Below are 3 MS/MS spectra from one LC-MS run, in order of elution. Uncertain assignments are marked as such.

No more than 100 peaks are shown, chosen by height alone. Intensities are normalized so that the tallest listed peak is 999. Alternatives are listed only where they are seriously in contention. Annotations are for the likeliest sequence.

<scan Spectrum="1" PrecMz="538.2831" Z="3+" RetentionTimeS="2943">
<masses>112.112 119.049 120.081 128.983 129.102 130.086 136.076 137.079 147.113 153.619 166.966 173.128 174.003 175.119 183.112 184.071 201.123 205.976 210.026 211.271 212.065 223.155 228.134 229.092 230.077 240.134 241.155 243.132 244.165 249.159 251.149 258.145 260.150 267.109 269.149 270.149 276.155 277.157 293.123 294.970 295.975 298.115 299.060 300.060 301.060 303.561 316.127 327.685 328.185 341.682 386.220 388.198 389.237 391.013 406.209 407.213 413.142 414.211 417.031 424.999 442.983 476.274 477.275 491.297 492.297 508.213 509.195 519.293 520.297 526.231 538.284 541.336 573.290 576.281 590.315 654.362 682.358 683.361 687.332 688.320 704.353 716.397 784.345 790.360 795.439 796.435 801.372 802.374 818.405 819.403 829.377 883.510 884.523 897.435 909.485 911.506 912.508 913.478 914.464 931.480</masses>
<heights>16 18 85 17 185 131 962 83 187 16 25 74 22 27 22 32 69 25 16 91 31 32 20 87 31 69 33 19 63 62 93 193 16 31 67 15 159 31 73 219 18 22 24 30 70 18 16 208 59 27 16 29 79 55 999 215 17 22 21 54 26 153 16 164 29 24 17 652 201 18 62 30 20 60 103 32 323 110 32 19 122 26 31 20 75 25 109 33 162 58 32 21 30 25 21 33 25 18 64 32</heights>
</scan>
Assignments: {"147.113": "y1 +K", "276.155": "y2 +E", "389.237": "y3 +I", "476.274": "y4 +S", "590.315": "y5 +N", "704.353": "y6 +N", "818.405": "y7 +N", "931.480": "y8 +L", "269.149": "b2 +[Delta:H(2)C(2)]-LE", "406.209": "b3 +H", "519.293": "b4 +L", "260.150": "b4++", "682.358": "b5 +Y", "341.682": "b5++", "795.439": "b6 +L", "909.485": "b7 +N", "129.102": "y1-H2O", "130.086": "y1-NH3", "258.145": "y2-H2O", "573.290": "y5-NH3", "687.332": "y6-NH3", "801.372": "y7-NH3", "913.478": "y8-H2O", "914.464": "y8-NH3", "388.198": "b3-H2O", "251.149": "b4-H2O++", "112.112": "a1", "241.155": "a2", "491.297": "a4", "654.362": "a5", "538.284": "precursor+++", "173.128": "int. SI-CO", "183.112": "int. SI-H2O", "201.123": "int. SI", "228.134": "int. LN", "229.092": "int. NN", "243.132": "int. IE", "249.159": "int. LY-CO", "267.109": "int. EH", "277.157": "int. LY", "298.115": "int. NNS-H2O", "316.127": "int. NNS", "414.211": "int. HLY", "136.076": "imm(Y)", "137.079": "imm(Y) M+1", "407.213": "b3 M+1", "477.275": "y4 M+1", "492.297": "a4 M+1", "520.297": "b4 M+1", "683.361": "b5 M+1", "796.435": "b6 M+1", "802.374": "y7-NH3 M+1", "819.403": "y7 M+1"}
Peptide: [Delta:H(2)C(2)]-LEHLYLNNNSIEK, probability 0.90
Measured neutral mass: 1611.827 Da
Residues the ladder does not order: L1-E2

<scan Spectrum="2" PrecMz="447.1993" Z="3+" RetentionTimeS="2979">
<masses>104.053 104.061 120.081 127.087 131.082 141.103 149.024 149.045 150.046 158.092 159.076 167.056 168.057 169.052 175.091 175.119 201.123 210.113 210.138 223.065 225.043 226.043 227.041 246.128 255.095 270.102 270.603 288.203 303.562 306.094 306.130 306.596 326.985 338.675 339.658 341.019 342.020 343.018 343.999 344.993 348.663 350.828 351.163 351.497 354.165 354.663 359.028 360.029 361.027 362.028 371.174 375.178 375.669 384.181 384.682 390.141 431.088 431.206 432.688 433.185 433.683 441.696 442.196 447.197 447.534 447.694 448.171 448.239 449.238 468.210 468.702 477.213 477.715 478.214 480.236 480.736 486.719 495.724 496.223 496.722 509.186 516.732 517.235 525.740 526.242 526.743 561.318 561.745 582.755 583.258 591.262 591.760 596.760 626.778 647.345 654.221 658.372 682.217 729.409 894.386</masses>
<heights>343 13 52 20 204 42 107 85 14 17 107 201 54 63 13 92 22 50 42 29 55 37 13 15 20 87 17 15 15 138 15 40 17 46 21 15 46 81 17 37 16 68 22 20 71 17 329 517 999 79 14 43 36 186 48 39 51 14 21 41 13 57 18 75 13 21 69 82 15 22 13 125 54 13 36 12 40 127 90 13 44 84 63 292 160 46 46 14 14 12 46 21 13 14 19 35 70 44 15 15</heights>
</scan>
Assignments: {"175.119": "y1 +R", "288.203": "y2 +L", "561.318": "y4 +LC[Carbamidomethyl]", "658.372": "y5 +P", "729.409": "y6 +A", "441.696": "y7++ +D[Cation:Ca]", "477.213": "y8++ +A", "525.740": "y9++ +P", "350.828": "y9+++", "591.262": "y10++ +M", "626.778": "y11++ +A", "159.076": "b2 +SA", "682.217": "b7", "158.092": "y1-NH3", "431.206": "y3-NH3", "432.688": "y7-H2O++", "433.185": "y7-NH3++", "468.210": "y8-H2O++", "468.702": "y8-NH3++", "516.732": "y9-H2O++", "131.082": "a2", "654.221": "a7", "447.197": "precursor+++", "371.174": "int. PLC[Carbamidomethyl]", "104.053": "imm(M)", "351.163": "y9+++ M+1", "351.497": "y9+++ M+2", "433.683": "y7-NH3++ M+1", "442.196": "y7++ M+1", "447.534": "precursor+++ M+1", "477.715": "y8++ M+1", "478.214": "y8++ M+2", "517.235": "y9-H2O++ M+1", "526.242": "y9++ M+1", "526.743": "y9++ M+2", "591.760": "y10++ M+1"}
Peptide: SAMPADAPLC[Carbamidomethyl]LR + a calcium ion in place of two protons (+37.947 Da) (site open), probability 0.90
Measured neutral mass: 1338.576 Da

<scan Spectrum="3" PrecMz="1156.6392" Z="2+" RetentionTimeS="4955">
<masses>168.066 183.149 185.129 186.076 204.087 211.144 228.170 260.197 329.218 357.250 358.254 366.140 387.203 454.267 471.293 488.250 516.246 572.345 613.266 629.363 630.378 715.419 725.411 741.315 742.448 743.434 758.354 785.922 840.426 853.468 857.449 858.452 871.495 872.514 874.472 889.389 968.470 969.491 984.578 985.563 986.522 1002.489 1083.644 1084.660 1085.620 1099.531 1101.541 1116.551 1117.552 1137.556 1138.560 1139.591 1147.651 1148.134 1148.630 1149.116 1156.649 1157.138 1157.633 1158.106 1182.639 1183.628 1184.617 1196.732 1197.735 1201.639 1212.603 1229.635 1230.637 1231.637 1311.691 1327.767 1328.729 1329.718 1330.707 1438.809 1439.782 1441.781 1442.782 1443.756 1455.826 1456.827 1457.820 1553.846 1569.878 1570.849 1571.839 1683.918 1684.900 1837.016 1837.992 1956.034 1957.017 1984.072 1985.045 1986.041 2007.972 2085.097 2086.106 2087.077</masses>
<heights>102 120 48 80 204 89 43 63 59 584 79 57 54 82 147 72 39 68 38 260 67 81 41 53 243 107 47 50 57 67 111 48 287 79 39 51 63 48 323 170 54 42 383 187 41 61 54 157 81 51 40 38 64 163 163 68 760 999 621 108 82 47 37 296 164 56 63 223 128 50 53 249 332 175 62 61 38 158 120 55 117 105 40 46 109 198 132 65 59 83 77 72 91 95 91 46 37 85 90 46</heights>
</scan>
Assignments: {"260.197": "y2 +LK", "357.250": "y3 +P", "471.293": "y4 +N", "572.345": "y5 +T", "629.363": "y6 +G", "742.448": "y7 +L", "871.495": "y8 +E", "984.578": "y9 +I", "1083.644": "y10 +V", "1196.732": "y11 +I", "1327.767": "y12 +M", "1455.826": "y13 +Q", "1569.878": "y14 +N", "1837.016": "y17 +N[Ammonia-loss]GL", "1984.072": "y18 +F", "2085.097": "y19 +T", "228.170": "b2 +KV", "329.218": "b3 +T", "857.449": "b8", "1116.551": "b10 +QM", "1229.635": "b11 +I", "1328.729": "b12 +V", "1441.781": "b13 +I", "1570.849": "b14 +E", "785.922": "b14++", "1683.918": "b15 +L", "1956.034": "b18 +GTN", "454.267": "y4-NH3", "853.468": "y8-H2O", "1438.809": "y13-NH3", "211.144": "b2-NH3", "725.411": "b7-H2O", "840.426": "b8-NH3", "968.470": "b9-NH3", "1099.531": "b10-NH3", "1212.603": "b11-NH3", "1311.691": "b12-NH3", "1201.639": "a11", "1147.651": "precursor-H2O++", "1148.134": "precursor-NH3++", "1156.649": "precursor++", "358.254": "y3 M+1", "858.452": "b8 M+1", "1117.552": "b10 M+1", "1148.630": "precursor-NH3++ M+1", "1197.735": "y11 M+1", "1230.637": "b11 M+1", "1231.637": "b11 M+2", "1442.782": "b13 M+1", "1456.827": "y13 M+1", "1457.820": "y13 M+2", "1571.839": "b14 M+1", "2086.106": "y19 M+1"}
Peptide: KVTFN[Ammonia-loss]GLNQMIVIELGTNPLK, probability 0.70
Measured neutral mass: 2311.264 Da

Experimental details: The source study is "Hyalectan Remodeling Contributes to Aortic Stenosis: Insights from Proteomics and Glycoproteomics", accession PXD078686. Organism of origin: Homo sapiens. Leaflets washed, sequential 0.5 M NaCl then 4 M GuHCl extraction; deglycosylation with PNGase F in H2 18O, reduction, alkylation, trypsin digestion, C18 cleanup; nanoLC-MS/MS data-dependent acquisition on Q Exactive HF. Experimental condition: material: aortic valve leaflet; extract: 4 M guanidine hydrochloride extract (core matrisome), deglycosylated. Protease used: trypsin. Peptides were fragmented with HCD and the spectra were recorded on Q Exactive HF.